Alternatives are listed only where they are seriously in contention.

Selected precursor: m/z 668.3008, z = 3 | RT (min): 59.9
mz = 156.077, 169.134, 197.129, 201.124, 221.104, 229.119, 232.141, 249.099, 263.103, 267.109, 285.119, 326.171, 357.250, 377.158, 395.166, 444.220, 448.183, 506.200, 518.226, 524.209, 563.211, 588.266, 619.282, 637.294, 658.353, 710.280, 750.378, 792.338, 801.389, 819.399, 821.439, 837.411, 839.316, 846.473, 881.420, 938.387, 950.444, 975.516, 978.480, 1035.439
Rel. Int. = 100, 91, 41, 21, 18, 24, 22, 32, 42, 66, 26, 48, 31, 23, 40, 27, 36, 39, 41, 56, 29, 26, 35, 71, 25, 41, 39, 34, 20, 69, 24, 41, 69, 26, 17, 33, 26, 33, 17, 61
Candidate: EHQELLSMPVEFDYEH
Posterior probability: 99%
Chemical formula: C89H127N21O30S | Mass error: +1.4 ppm | Explained intensity: 81% | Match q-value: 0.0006 | Measured neutral mass: 2001.881 Da | Specificity: one end was not made by the enzyme
Peak annotations: 156.08: y1 +H; 285.12: y2 +E; 448.18: y3 +Y; 563.21: y4 +D; 710.28: y5 +F; 839.32: y6 +E; 938.39: y7 +V; 1035.44: y8 +P; 518.23: y8^2; 267.11: b2 +EH; 395.17: b3 +Q; 524.21: b4 +E; 637.29: b5 +L; 750.38: b6 +L; 837.41: b7 +S; 249.10: b2-18; 377.16: b3-18; 506.20: b4-18; 619.28: b5-18; 819.40: b7-18; 950.44: b8-18; 169.13: int. PV-28; 197.13: int. PV; 201.12: int. LS; 229.12: int. VE; 263.10: int. FD; 326.17: int. PVE; 588.27: int. PVEFD

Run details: For digestion, trypsin was used. Fragmented by HCD.